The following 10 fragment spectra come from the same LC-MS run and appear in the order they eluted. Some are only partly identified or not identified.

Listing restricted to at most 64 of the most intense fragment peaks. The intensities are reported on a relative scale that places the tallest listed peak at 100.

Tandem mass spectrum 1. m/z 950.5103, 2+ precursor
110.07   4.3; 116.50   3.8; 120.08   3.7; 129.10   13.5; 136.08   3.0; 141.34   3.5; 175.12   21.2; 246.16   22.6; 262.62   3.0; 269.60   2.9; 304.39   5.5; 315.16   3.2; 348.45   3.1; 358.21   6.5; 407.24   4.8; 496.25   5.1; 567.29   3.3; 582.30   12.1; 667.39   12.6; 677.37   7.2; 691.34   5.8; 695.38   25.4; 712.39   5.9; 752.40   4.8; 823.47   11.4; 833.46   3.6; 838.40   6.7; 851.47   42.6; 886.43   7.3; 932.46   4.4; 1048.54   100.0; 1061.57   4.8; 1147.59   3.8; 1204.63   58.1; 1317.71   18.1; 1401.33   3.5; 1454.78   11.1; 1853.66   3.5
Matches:
- KAGSTHLGVPIFGSATEAR selected as M+1 - firm, 99%
Bond coverage: 10 of 18
Interpreted peaks:
mz,ion
110.07,imm(H)
120.08,imm(F)
175.12,y1
246.16,y2
407.24,internal HLGV
582.30,b6
667.39,a7
677.37,b7-18
691.34,y7
695.38,b7
712.39,b15^2+
752.40,b8
823.47,a9
833.46,b9-18
838.40,y8
851.47,b9
1048.54,y10
1147.59,y11
1204.63,y12
1317.71,y13
1454.78,y14

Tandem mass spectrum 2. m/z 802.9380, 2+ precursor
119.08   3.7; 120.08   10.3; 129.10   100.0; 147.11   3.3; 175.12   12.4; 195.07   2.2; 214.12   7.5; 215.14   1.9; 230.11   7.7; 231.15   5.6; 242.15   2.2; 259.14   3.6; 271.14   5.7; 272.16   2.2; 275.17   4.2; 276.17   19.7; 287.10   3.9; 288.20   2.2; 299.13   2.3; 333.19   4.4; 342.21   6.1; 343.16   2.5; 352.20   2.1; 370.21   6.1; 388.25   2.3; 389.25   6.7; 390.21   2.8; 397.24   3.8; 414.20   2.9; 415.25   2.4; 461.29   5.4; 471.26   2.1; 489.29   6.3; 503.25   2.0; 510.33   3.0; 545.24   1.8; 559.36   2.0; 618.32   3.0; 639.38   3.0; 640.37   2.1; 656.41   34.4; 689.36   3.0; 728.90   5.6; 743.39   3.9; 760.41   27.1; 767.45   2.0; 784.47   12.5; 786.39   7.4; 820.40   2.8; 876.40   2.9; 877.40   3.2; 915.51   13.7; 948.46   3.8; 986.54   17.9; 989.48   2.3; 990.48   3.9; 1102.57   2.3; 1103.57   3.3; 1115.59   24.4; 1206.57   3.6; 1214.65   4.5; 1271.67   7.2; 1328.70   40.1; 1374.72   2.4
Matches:
- FKGGVEAMQPGITLR selected as M+1 - firm, 99%
Bond coverage: 13 of 14
Interpreted peaks:
mz,ion
120.08,imm(F)
175.12,y1
214.12,internal GGV
215.14,internal IT
259.14,b2-17
276.17,b2
288.20,y2
333.19,b3
342.21,internal KGGV
343.16,internal GGVE
389.25,y3
461.29,a5
489.29,b5
559.36,y5
618.32,b6
639.38,y6-17
656.41,y6
689.36,b7
728.90,y14^2+
784.47,y7
820.40,b8
915.51,y8
948.46,b9
986.54,y9
1115.59,y10
1214.65,y11
1271.67,y12
1328.70,y13

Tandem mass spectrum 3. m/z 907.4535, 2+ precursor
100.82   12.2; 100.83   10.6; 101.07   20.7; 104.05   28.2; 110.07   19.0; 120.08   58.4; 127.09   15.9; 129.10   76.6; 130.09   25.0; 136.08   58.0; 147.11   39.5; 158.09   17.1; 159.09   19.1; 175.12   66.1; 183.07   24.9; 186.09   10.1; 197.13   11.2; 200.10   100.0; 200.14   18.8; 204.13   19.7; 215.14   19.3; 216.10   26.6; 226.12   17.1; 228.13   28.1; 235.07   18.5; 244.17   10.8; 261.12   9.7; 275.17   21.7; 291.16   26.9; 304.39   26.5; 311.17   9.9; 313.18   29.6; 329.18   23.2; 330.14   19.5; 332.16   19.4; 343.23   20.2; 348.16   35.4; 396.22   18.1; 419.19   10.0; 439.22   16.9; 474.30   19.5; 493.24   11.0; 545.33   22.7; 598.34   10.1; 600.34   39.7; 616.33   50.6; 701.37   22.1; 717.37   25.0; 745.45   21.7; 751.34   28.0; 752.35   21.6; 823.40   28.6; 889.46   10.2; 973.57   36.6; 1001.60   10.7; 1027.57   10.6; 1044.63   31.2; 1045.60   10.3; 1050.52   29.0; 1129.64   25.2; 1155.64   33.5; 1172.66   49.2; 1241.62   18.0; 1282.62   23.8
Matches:
- ISM[+15.9949]LATM[+15.9949]GYITPEVAGK - speculative, 25%
- ISM[+15.9949]LATMGYITP[+15.9949]EVAGK - speculative, 10%
- anything else - fair, 65%
Interpreted peaks under the best match:
mz,ion
104.05,imm(M)
129.10,y1-18
130.09,y1-17
136.08,imm(Y)
147.11,y1
204.13,y2
275.17,y3
330.14,b3-18
348.16,b3
600.34,y6
1282.62,y12

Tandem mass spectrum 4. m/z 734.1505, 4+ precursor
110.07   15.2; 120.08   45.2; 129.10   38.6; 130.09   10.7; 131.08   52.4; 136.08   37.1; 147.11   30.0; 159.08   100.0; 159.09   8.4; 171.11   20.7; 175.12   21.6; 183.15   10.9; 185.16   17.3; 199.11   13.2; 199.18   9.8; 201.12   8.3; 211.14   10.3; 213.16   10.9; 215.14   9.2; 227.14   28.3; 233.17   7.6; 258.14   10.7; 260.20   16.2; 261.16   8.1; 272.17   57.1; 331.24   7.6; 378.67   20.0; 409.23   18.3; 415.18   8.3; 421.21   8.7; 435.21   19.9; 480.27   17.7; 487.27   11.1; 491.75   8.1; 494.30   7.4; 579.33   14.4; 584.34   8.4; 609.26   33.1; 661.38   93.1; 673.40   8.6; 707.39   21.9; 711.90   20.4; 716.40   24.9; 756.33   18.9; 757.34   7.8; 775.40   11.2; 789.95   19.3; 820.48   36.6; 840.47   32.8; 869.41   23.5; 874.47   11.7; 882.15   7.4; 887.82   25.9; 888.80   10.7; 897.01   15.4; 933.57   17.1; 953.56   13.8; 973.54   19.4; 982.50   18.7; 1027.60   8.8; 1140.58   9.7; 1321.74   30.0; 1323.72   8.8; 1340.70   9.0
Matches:
- SALPTTDGHFLITGVTPGPHLLQVAHPR selected as M+1 - firm, 99%
Bond coverage: 16 of 27
Interpreted peaks:
mz,ion
110.07,imm(H)
120.08,imm(F)
131.08,a2
159.08,b2
171.11,internal VA
175.12,y1
183.15,internal LP-28
199.11,internal PT
201.12,internal VT
211.14,internal LP
215.14,internal IT
233.17,internal FL-28
258.14,internal TGV
261.16,internal FL
272.17,y2
409.23,y3
415.18,internal PTTD
480.27,y4
579.33,y5
584.34,y10^2+
609.26,internal PTTDGH
661.38,y12^2+
707.39,y6
711.90,y13^2+
789.95,y15^2+
820.48,y7
840.47,y16^2+
887.82,b26^3+
897.01,y17^2+
933.57,y8
953.56,y18^2+
1321.74,y12

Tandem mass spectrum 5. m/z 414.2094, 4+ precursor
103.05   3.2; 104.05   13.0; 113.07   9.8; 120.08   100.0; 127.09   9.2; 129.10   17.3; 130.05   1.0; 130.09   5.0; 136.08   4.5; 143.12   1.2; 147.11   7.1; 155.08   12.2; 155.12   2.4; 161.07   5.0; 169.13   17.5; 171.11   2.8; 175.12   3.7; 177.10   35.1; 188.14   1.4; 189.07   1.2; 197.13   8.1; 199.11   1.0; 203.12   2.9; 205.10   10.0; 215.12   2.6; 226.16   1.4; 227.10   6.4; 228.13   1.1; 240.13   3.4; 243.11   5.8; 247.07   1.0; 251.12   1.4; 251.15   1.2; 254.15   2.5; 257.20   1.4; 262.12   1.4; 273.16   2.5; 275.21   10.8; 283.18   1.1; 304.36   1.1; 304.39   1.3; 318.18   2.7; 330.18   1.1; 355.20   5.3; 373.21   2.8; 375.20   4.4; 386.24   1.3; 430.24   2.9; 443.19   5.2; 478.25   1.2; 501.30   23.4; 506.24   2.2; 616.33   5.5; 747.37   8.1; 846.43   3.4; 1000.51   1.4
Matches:
- GFLGMFGPVMDPEKK selected as M+1 - firm, 99%
Bond coverage: 11 of 14
Interpreted peaks:
mz,ion
104.05,imm(M)
120.08,imm(F)
127.09,internal GP-28
129.10,y1-18
130.09,y1-17
143.12,internal LG-28
147.11,y1
155.08,internal GP
161.07,internal GM-28
169.13,internal PV-28
171.11,internal LG
177.10,a2
189.07,internal GM
197.13,internal PV
199.11,internal PE-28
205.10,b2
227.10,internal PE
247.07,internal MD
251.15,y4^2+
254.15,internal GPV
257.20,y2-18
275.21,y2
318.18,b3
355.20,internal PEK
375.20,b4
386.24,y3-18
443.19,internal PVMD
478.25,a5
501.30,y4
506.24,b5
616.33,y5
747.37,y6
846.43,y7
1000.51,y9

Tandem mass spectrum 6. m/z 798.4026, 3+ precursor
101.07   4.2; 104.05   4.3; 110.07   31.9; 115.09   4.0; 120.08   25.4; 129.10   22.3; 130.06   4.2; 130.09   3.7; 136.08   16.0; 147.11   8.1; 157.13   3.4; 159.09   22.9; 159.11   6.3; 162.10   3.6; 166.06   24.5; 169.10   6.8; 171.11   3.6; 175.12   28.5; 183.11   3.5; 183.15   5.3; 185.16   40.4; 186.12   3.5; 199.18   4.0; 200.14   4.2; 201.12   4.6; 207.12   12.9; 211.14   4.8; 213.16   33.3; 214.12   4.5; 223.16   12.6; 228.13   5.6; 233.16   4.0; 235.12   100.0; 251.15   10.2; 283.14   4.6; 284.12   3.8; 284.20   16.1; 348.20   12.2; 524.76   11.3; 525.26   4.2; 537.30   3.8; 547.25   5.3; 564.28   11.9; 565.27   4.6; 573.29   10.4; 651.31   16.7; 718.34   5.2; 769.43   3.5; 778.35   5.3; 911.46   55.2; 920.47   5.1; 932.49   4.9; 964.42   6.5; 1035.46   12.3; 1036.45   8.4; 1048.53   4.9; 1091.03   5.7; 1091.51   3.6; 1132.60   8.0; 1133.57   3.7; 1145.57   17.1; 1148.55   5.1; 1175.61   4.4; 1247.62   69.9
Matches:
- VLAWFFRPDDPHIFSPYER selected as M+1 - firm, 99%
Bond coverage: 8 of 18
Interpreted peaks:
mz,ion
110.07,imm(H)
120.08,imm(F)
136.08,imm(Y)
159.09,imm(W)
175.12,y1
185.16,a2
207.12,internal PH-28
213.16,b2
223.16,internal HI-28
235.12,internal PH
251.15,internal HI
284.20,b3
348.20,internal PHI
524.76,y8^2+
547.25,y4-17
564.28,y4
573.29,y9^2+
651.31,y5
911.46,y7
1145.57,y9
1247.62,b10

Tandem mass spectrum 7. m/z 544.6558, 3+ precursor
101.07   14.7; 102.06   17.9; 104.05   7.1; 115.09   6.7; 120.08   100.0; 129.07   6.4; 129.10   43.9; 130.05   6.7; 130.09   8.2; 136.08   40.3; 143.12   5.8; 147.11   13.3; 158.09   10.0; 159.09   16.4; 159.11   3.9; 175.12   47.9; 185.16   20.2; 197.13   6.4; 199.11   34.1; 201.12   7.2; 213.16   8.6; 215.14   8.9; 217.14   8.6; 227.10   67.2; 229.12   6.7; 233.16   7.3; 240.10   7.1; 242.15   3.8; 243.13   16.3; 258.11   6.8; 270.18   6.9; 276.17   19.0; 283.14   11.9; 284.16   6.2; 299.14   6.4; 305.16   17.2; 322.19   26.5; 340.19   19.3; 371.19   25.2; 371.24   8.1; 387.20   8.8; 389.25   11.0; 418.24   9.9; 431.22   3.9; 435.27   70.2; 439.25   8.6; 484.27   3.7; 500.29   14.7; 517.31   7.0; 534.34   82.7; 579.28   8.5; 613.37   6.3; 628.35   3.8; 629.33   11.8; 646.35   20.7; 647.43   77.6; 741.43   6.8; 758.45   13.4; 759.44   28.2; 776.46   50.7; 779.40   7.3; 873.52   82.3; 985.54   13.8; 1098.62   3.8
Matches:
- FK[+14.0157]VEQLPEIVLFR - speculative, 35%
- FKVE[+14.0157]QLPEIVLFR - speculative, 15%
- anything else - tentative, 50%
Interpreted peaks under the best match:
mz,ion
101.07,imm(Q)
102.06,imm(E)
120.08,imm(F)
158.09,y1-17
175.12,y1
185.16,internal IV-28
199.11,internal PE-28
201.12,internal VE-28
213.16,internal IV
215.14,internal EI-28
227.10,internal PE
229.12,internal VE
240.10,internal EQ-18
242.15,internal QL
243.13,internal EI
258.11,internal EQ
305.16,y2-17
322.19,y2
340.19,internal LPE
371.19,internal EQL
371.24,b3-18
389.25,b3
418.24,y3-17
435.27,y3
439.25,internal PEIV
500.29,b4-18
517.31,y4-17
534.34,y4
628.35,b5-18
629.33,b5-17
646.35,b5
647.43,y5
741.43,b6-18
758.45,y6-18
759.44,b6
776.46,y6
873.52,y7
985.54,b8
1098.62,b9

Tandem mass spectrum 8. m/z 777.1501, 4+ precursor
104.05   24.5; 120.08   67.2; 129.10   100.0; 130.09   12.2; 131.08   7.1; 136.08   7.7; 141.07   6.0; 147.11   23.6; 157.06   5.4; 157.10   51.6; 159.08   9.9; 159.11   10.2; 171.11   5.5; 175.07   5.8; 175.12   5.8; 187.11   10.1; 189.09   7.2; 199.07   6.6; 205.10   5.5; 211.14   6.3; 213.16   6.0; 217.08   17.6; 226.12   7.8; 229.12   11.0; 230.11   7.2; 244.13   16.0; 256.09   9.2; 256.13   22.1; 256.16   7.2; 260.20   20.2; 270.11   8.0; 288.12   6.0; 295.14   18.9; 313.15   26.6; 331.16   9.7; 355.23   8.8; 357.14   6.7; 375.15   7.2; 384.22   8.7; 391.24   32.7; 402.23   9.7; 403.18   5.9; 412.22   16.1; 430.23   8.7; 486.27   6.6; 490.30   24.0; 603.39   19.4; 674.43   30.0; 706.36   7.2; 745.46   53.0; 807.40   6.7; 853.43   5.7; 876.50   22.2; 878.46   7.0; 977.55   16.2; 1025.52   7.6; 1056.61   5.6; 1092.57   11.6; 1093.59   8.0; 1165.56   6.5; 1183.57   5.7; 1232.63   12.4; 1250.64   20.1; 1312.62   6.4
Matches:
- GVSSVESAATGGGAHLVNFLGTDTMAALVMLK selected as M+1 - good, 85%
- anything else - speculative, 15%
Bond coverage: 15 of 31
Interpreted peaks:
mz,ion
104.05,imm(M)
120.08,imm(F)
129.10,a2
130.09,y1-17
131.08,internal SA-28
141.07,internal SA-18
147.11,y1
157.06,internal SS-18
157.10,b2
159.08,internal SA
159.11,internal VS-28
171.11,internal LG
175.07,internal SS
187.11,internal VS
189.09,internal ES-28
199.07,internal ES-18
213.16,internal LV
217.08,internal ES
226.12,b3-18
229.12,internal VE
230.11,internal SAA
244.13,b3
256.16,internal AAL
260.20,y2
270.11,internal ESA-18
288.12,internal ESA
313.15,b4-18
331.16,b4
355.23,internal AALV
375.15,internal GTDT
391.24,y3
402.23,a5
403.18,internal SSVE
412.22,b5-18
430.23,b5
490.30,y4
603.39,y5
674.43,y6
745.46,y7
876.50,y8
977.55,y9
1092.57,y10
1232.63,y12-18
1250.64,y12

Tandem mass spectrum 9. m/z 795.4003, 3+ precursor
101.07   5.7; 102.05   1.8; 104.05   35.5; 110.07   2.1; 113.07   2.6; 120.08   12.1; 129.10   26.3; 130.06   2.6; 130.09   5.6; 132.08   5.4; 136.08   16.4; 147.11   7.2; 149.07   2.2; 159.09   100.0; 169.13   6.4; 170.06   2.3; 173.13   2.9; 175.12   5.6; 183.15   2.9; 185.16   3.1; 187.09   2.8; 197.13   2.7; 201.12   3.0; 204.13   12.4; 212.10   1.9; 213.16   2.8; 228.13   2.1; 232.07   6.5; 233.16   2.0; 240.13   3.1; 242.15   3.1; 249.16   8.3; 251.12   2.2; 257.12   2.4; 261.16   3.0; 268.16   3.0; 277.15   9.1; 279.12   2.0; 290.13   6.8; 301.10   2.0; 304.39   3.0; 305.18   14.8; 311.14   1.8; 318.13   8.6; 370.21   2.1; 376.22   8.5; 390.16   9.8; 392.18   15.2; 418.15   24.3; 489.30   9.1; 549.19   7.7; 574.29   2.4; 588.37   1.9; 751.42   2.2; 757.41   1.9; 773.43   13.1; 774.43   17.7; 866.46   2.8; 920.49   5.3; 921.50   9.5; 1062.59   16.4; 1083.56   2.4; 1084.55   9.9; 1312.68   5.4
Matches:
- [+43.0058]-GMWMFLQQEKPVDYVLATGK - good, 90%
Bond coverage: 12 of 19
Interpreted peaks:
mz,ion
101.07,imm(Q)
102.05,imm(E)
104.05,imm(M)
120.08,imm(F)
129.10,y1-18
130.09,y1-17
136.08,imm(Y)
147.11,y1
159.09,imm(W)
169.13,internal PV-28
185.16,internal VL-28
197.13,internal PV
204.13,y2
213.16,internal VL
232.07,b2
233.16,internal FL-28
242.15,internal LQ
251.12,internal MF-28
257.12,internal QQ
261.16,internal FL
279.12,internal MF
290.13,internal MW-28
305.18,y3
318.13,internal MW
370.21,internal LQQ
376.22,y4
390.16,a3
418.15,b3
489.30,y5
549.19,b4
574.29,internal PVDYV
588.37,y6
751.42,y7
866.46,y8
1062.59,y10

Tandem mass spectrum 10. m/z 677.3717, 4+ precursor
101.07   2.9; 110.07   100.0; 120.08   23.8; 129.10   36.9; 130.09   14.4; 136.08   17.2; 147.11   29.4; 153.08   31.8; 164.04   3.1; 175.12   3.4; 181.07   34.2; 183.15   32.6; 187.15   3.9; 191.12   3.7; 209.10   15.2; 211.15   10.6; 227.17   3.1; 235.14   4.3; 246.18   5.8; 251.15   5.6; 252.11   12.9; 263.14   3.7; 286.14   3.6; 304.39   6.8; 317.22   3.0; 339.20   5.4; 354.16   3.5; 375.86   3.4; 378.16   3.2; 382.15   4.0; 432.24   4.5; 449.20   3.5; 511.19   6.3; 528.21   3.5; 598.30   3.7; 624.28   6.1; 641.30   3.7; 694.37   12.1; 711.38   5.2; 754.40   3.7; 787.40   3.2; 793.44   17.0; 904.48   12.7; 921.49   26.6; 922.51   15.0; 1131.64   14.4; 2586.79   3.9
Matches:
- [+43.0058]-HAFEIIHLLTDKNPIQVYVDAVK - good, 85%
- anything else - speculative, 15%
Bond coverage: 13 of 22
Interpreted peaks:
mz,ion
101.07,imm(Q)
110.07,imm(H)
120.08,imm(F)
129.10,y1-18
130.09,y1-17
136.08,imm(Y)
147.11,y1
153.08,a1
181.07,b1
183.15,internal PI-28
211.15,internal PI
227.17,internal II
235.14,internal VY-28
246.18,y2
251.15,internal IH
252.11,b2
263.14,internal VY
286.14,internal VDA
317.22,y3
339.20,internal PIQ
378.16,internal YVD
432.24,y4
449.20,internal YVDA
528.21,b4
641.30,b5
694.37,y6
754.40,b6
793.44,y7
904.48,y8-17
921.49,y8
1131.64,y10

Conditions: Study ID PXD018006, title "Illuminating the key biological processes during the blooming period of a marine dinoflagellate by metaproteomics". Sampled organism(s): Prorocentrum donghaiense. The sample: material: cells (field phytoplankton); setting: coastal sea, dinoflagellate bloom area; extract: tryptic peptides, high-pH reversed-phase fraction. Proteins were digested with trypsin. Mass spectrometer Q Exactive HF, fragmentation HCD.